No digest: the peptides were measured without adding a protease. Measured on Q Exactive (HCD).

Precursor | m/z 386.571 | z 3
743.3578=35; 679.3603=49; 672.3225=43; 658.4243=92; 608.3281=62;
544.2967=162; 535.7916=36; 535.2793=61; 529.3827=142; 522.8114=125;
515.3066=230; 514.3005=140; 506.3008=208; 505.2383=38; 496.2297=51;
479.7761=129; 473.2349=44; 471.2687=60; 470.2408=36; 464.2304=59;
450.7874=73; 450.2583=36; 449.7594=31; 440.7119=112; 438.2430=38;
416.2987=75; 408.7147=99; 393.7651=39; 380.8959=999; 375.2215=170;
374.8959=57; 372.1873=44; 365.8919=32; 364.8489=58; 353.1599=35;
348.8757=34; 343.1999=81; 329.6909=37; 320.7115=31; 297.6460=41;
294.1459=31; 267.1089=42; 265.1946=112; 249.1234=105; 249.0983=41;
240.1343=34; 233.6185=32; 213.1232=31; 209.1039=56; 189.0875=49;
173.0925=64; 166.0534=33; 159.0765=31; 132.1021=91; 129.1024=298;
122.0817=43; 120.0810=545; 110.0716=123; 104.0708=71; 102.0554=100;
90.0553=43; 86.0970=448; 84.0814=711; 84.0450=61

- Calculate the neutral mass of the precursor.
  First m/z − 1.00728, then × 3: 1156.691 Da.

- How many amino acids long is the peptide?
  It contains 9 residues.

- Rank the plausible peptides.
  KENKELRKL [99%]

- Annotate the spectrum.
  132.1021: y1; 416.2987: y3; 529.3827: y4; 265.1946: y4(2+); 658.4243: y5; 393.7651: y6(2+); 450.7874: y7(2+); 515.3066: y8(2+); 372.1873: b3; 449.7594: b7(2+); 320.7115: y5-H2O(2+); 506.3008: y8-H2O(2+); 240.1343: b2-H2O; 380.8959: parent-NH3(3+); 84.0450: immonium E-H2O; 84.0814: immonium K-NH3; 86.0970: immonium L/I; 102.0554: immonium E; 450.2583: b7(2+) M+1

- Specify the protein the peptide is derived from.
  Dynamin-like GTPase OPA1, mitochondrial (OPA1, O60313), residues 238 to 246.

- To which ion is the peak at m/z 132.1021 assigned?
  Ion y1 is the peak at m/z 132.1021: the last residue (L), charge 1+.

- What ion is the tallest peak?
  The peak at m/z 380.8959 comes from parent-NH3(3+), that is, the whole peptide after loss of ammonia.

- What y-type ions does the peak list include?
  y1, y3, y4, y5, y6, y7 and y8.